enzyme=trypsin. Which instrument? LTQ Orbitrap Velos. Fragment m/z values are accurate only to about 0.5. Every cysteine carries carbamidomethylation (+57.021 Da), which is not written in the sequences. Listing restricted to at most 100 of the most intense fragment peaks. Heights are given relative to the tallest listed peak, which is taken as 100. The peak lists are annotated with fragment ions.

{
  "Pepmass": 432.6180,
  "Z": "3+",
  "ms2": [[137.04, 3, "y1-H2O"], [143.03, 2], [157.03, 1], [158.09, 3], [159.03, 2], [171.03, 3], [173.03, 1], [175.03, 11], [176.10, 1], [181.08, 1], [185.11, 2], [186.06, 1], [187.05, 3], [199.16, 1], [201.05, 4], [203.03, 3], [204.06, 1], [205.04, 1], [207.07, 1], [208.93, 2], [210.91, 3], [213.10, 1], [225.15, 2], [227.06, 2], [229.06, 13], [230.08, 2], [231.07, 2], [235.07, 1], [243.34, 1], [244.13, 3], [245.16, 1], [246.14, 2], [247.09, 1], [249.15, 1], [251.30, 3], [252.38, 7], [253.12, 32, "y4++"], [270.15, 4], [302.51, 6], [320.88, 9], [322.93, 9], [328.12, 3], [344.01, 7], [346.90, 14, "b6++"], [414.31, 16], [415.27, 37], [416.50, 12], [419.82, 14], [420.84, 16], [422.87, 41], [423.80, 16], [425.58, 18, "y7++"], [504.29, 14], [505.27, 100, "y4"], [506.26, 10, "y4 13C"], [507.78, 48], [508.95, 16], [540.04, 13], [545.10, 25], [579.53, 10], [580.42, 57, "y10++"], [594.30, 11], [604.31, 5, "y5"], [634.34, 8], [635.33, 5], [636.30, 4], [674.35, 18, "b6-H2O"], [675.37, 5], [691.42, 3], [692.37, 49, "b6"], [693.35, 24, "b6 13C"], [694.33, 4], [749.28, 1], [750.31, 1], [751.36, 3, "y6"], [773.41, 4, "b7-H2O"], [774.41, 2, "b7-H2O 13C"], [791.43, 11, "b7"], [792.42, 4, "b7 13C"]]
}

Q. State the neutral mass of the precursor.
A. The calculation (m/z − 1.00728) × 3 returns 1294.832 Da.

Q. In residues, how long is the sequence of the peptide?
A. 11 residues in total.

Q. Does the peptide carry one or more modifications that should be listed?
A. Yes. Present: a heavy SILAC label on K1, a heavy SILAC label on R10 and a heavy SILAC label on K11.

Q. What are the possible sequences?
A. K(+8)PVIVFVPSR(+10)K(+8) (99%)

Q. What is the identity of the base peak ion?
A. That peak, m/z 505.27, is y4: the last 4 residues (PSRK), charge 1+.

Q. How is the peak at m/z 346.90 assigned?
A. The signal at m/z 346.90 corresponds to b6++, namely the first 6 residues (KPVIVF), charge 2+.

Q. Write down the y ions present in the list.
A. y4, y5, y6, y7 and y10.

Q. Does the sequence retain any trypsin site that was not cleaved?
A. Count: 0.